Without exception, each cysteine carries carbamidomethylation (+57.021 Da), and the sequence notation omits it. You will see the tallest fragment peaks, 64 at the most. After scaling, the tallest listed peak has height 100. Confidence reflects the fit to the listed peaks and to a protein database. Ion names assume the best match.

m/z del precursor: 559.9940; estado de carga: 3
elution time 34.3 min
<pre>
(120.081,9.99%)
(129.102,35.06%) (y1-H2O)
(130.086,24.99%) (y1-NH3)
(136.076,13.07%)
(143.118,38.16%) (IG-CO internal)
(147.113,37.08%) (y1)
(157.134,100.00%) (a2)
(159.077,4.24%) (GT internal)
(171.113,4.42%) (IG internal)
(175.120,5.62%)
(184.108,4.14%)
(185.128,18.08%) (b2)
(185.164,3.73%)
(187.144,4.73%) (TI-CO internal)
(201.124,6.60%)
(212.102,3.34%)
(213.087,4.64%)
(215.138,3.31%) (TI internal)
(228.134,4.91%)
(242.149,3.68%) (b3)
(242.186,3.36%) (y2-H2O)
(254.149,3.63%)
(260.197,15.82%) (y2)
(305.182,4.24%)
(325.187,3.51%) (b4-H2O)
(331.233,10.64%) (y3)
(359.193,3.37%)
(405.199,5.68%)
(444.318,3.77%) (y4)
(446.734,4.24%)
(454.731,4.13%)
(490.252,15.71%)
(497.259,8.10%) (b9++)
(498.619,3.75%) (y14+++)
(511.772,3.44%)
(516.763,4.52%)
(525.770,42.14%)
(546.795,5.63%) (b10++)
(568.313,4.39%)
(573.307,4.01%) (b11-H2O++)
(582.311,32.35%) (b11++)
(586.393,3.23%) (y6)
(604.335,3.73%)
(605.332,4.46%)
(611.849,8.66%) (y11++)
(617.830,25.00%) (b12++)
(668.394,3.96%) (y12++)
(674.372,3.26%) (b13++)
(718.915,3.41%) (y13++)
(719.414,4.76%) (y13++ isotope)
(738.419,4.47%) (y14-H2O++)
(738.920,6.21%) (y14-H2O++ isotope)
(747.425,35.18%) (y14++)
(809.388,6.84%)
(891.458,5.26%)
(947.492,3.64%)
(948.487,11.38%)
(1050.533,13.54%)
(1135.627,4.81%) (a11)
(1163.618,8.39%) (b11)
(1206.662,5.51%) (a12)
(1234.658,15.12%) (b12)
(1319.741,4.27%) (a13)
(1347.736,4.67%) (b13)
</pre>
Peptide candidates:
* AIGTIHREDVAALAIK, 0.99
Modifications: none
Chemical formula: C74H128N22O22
Calculated monoisotopic mass: 1676.9574 Da
Mass error: +1.7 ppm
Protein match: NAD(P)-binding domain-containing protein (PHATRDRAFT_26382, B7FVE3)
Position in protein: 218-233
Protein's organism: Phaeodactylum tricornutum
Order not shown by the fragments: A1-I2, H6-D9

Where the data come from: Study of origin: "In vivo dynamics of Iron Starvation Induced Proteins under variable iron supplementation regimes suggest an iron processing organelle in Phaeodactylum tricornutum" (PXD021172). The sample analysed here came from Phaeodactylum tricornutum. Experimental condition: material: cells. Peptides were produced with trypsin as the protease. Acquisition was done on Q Exactive Plus.